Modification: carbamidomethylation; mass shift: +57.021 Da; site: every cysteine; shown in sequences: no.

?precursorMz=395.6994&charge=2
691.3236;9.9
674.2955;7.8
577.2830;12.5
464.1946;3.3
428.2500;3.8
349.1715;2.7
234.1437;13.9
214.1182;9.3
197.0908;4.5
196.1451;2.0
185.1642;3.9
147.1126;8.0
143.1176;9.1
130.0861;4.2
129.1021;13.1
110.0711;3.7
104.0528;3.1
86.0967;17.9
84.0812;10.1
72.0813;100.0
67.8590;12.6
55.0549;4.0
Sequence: VNLDDSK - 99%
Molecular formula: C32H55N9O14
Intensity explained: 84%
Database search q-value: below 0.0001
Observed mass: 789.384 Da
Order taken from the database: none
Ions assigned: {"Imm-V": 72.08, "Imm-K-NH3": 84.08, "Imm-L/I": 86.10, "y1-H2O": 129.10, "y1-NH3": 130.09, "y1": 147.11, "b2-NH3": 197.09, "b2": 214.12, "y2": 234.14, "y3": 349.17, "y4": 464.19, "y5": 577.28, "y6-NH3": 674.30, "y6": 691.32}

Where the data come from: The sample comes from Pseudomonas putida KT2440. Sample details: strain: PaW85 (KT2440 isogenic); material: whole cells; genotype: wild type; medium: M9 glucose + casamino acids; time: mid-log phase. Protein cleavage by trypsin. MS instrument: LTQ Orbitrap XL.